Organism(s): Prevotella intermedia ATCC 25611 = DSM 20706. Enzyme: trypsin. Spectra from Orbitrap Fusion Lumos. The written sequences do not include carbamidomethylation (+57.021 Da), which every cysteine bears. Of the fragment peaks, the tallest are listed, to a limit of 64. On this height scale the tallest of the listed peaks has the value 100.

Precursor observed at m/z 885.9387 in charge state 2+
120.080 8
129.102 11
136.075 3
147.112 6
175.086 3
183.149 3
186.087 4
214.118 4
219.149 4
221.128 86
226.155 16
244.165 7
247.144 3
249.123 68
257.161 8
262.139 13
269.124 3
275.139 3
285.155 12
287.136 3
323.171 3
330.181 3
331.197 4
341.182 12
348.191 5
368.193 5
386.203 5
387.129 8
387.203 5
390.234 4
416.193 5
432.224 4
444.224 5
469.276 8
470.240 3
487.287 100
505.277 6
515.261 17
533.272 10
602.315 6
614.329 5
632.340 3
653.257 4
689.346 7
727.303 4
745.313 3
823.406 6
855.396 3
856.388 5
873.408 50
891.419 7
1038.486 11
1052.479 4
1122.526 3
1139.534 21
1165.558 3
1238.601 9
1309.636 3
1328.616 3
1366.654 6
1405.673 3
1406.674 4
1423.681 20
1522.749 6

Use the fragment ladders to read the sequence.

Given a precursor m/z of 885.9387 and a charge of 2+, the neutral mass equals 1769.863 Da.

y fragments, read from the C-terminus, starting with one water and one proton (19.018):
y1 147.112: +128.094 = K
y2 262.139: +115.027 = D
y3 390.234: +128.095 = K
y4 487.287: +97.053 = P
y5 602.315: +115.028 = D
y6 689.346: +87.031 = S
y(n) 891.419: +202.073 = a gap that may be A + M, or D + S (this step gives no order)
y(n) 1038.486: +147.067 = F
y(n) 1139.534: +101.048 = T
y(n) 1238.601: +99.067 = V
y(n) 1309.636: +71.035 = A
y(n) 1366.654: +57.018 = G
y(n) 1423.681: +57.027 = G
y(n) 1522.749: +99.068 = V
The whole peptide (MH+) lies 248.12 above the last y ion, matching a gap that may be F + T (this step gives no order)

b series | from N-terminus | start H+ (1.007):
b2 249.123: +248.116 = a gap that may be F + T (this step gives no order)
b3 348.191: +99.068 = V
b(n) 533.272: +185.081 = a gap that may be A + N, or G + Q (this step gives no order)
b(n) 632.340: +99.068 = V

Sequence with mass gaps: [gap 248.116]VGGAVTF[gap 202.073]SDPKDK.

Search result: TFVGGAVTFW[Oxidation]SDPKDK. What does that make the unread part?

TF accounts for the 248.116 gap (calc. 248.116).
W[Oxidation] accounts for the 202.073 gap (calc. 202.074).
Total: 1769.862 Da calculated, 1769.863 Da from the precursor.

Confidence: 0.90
Annotation: 487.287 (y4), 221.128 (a2), 249.123 (b2), 873.408 (y7-H2O), 1139.534 (y9), 1423.681 (y13), 515.261 (b6-H2O), 226.155 (int(PK)), 262.139 (y2), 341.182 (int(DPK)), 285.155 (int(VGGA)), 129.102 (y1-H2O), 1038.486 (y8), 533.272 (b6), 1238.601 (y10), 120.080 (imm(F)), 469.276 (y4-H2O), 891.419 (y7), 689.346 (y6), 1522.749 (y14), 505.277 (a6), 147.112 (y1), 602.315 (y5), 1366.654 (y12), 614.329 (b7-H2O), 387.203 (b4-H2O), 348.191 (b3), 444.224 (b5-H2O), 219.149 (int(FV-CO)), 186.087 (int(GGA)), 1406.674 (y13-H2O iso1), 390.234 (y3), 214.118 (int(VGG)), 1405.673 (y13-H2O), 632.340 (b7), 1309.636 (y11), 247.144 (int(FV)), 330.181 (b3-H2O)